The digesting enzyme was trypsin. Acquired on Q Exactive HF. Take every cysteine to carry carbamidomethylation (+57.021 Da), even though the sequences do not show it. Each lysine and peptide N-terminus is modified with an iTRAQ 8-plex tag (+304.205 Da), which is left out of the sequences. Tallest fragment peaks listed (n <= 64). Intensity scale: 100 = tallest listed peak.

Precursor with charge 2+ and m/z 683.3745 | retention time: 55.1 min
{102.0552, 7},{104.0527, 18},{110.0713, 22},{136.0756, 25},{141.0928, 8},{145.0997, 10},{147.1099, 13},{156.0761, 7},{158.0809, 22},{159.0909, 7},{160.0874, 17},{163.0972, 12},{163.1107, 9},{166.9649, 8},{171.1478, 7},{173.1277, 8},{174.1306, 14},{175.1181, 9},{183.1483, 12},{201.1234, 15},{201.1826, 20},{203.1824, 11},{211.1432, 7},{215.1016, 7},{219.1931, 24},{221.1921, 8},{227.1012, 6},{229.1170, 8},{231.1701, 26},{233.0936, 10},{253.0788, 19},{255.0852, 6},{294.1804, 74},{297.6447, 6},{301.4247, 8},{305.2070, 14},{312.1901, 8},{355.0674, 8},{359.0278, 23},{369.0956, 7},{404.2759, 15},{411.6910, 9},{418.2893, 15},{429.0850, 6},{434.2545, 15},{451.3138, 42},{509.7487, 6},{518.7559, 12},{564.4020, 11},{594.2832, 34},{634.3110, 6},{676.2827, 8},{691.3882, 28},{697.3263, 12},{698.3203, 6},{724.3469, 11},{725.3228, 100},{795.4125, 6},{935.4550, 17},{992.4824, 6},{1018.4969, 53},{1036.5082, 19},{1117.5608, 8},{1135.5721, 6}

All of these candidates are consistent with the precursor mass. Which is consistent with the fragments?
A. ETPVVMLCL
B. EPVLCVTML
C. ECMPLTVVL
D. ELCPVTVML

C, i.e. ECMPLTVVL. The number of matched b and y ions is 1 for A, 1 for B, 7 for C and 1 for D.

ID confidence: 0.99
Interpreted peaks: 102.06: immonium E, 104.05: immonium M, 231.17: y(2), 294.18: PLT-H2O internal, 312.19: PLT internal, 434.25: b(1), 594.28: b(2), 697.33: a(3), 725.32: b(3), 935.46: b(5), 1018.50: b(6)-H2O, 1036.51: b(6), 1117.56: b(7)-H2O, 1135.57: b(7)